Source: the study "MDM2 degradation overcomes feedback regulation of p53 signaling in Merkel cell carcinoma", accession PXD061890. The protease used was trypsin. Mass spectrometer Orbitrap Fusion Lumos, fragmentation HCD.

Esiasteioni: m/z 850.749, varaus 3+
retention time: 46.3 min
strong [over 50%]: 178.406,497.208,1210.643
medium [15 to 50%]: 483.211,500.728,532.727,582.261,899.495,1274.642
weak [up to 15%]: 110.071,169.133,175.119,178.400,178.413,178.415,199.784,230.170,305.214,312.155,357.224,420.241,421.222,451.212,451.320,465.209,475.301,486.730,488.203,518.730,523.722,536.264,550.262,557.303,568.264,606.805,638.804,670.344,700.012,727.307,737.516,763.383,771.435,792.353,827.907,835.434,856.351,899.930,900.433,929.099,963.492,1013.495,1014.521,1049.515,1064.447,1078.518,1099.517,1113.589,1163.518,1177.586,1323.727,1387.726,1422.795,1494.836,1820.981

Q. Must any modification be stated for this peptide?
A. Yes, a TMTpro tag on the N-terminus, carbamidomethylation on C2, oxidation on M3 and oxidation on M19.

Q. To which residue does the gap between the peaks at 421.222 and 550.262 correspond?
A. The distance between the peaks is 129.040, which fits the residue mass of glutamate (E), 129.043.

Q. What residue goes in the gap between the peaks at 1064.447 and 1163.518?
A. The separation is 99.071, consistent with valine (V) at residue mass 99.068.

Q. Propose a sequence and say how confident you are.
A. (+304.21)-DC(+57.02)M(+15.99)EHAVLPVDGATLAEVM(+15.99)R [confident]

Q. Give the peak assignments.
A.
110.071 → H immonium
175.119 → y1
305.214 → intact tag
312.155 → int PVD
357.224 → y3-CH4SO
420.241 → b1
421.222 → y3
488.203 → b5-H2O++
497.208 → b5++
523.722 → b6-H2O++
532.727 → b6++
550.262 → y4
557.303 → y5-CH4SO
582.261 → b7++
638.804 → b8++
727.307 → b3
771.435 → y7-CH4SO
792.353 → b4-CH4SO
835.434 → y7
856.351 → b4
899.495 → y9-CH4SO
899.930 → b14-H2O++
963.492 → y9
1014.521 → y10-CH4SO
1064.447 → b6
1078.518 → y10
1099.517 → b7-CH4SO
1113.589 → y11-CH4SO
1163.518 → b7
1177.586 → y11
1210.643 → y12-CH4SO
1274.642 → y12
1323.727 → y13-CH4SO
1387.726 → y13
1422.795 → y14-CH4SO

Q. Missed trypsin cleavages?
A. No.

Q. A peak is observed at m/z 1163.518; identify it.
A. m/z 1163.518 is due to b7, that is, the first 7 residues (DCMEHAV), charge 1+.